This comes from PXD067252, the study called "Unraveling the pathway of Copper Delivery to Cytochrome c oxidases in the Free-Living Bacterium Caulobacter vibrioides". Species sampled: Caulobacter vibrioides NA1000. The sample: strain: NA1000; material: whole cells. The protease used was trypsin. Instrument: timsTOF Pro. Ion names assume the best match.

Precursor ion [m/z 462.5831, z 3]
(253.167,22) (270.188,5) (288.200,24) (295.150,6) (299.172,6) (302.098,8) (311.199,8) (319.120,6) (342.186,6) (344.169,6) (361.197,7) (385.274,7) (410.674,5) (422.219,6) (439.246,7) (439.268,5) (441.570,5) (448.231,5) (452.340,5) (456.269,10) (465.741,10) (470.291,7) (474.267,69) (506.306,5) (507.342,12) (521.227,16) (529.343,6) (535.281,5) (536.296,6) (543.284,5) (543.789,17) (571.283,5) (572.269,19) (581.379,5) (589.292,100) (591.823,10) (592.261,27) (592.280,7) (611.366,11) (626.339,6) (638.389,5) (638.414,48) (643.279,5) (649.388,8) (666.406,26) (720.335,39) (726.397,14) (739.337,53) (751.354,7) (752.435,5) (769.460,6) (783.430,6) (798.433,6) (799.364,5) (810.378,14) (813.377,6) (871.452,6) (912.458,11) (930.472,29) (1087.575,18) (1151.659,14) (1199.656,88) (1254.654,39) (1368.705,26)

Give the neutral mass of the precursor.
1384.727 Da = 3 × (m/z − 1.00728).

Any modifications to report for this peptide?
Yes. The peptide carries the following: deamidation on N7.

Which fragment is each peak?
y2 +IR	288.200
y4 +GE	474.267
y5 +N(+0.98)	589.292
y5++	295.150
y6 +M	720.335
y8 +PL	930.472
y8++	465.741
y9++ +R	543.789
y10 +L	1199.656
b3 +WLR	456.269
b5 +PL	666.406
y5-H2O	571.283
y5-NH3	572.269
y9-NH3++	535.281
y10-NH3++	591.823
b3-NH3	439.246
b4-NH3	536.296
b5-NH3	649.388
b7-NH3++	448.231
a5	638.414
int(N(+0.98)GE)	302.098
int(PLM)	342.186

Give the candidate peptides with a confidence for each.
{"WLRPLMN(+0.98)GEIR": 0.99}

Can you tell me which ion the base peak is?
The ion observed at m/z 589.292 is y5. It represents the last 5 residues (NGEIR), charge 1+.

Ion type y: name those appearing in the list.
y2, y4, y5, y6, y8, y9 and y10.

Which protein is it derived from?
Acyl-CoA dehydrogenase (CCNA_00726, A0A0H3C5E8), residues 133 to 143.

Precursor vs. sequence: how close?
The m/z should be 462.5835 in theory, so the error is -0.8 ppm.